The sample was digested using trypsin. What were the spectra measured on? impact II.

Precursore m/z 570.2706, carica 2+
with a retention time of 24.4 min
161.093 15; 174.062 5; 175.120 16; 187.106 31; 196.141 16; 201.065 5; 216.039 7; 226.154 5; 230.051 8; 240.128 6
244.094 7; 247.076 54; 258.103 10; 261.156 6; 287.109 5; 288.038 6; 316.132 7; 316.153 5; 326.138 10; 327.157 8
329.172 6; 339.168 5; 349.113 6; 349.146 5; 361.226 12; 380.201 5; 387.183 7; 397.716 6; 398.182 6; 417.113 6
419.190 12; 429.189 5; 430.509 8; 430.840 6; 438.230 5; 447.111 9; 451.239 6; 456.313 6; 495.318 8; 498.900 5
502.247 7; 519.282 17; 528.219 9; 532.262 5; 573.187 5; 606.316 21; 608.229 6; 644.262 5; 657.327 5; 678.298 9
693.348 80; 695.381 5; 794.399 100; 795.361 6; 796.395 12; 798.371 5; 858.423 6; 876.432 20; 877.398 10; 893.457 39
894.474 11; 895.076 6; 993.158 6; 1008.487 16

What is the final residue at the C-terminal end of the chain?
Arginine (R).

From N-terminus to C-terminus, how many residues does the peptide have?
Peptide length = 11 residues.

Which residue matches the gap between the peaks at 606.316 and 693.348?
Between the peaks lies a gap of 87.032, matching serine (S), for which the residue mass is 87.032.

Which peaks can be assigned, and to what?
  175.12 y1 +R
  361.23 y3 +SV
  519.28 y5 +SA
  606.32 y6 +S
  693.35 y7 +S
  794.40 y8 +T
  893.46 y9 +V
  1008.49 y10 +D
  247.08 b2 +MD
  876.43 y9-NH3
  438.23 y9-H2O^2+
  187.11 int(SV)

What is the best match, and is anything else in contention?
1. MDVTSSSASVR: secure, 99%

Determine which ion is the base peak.
m/z 794.399: y8, the last 8 residues (TSSSASVR), charge 1+.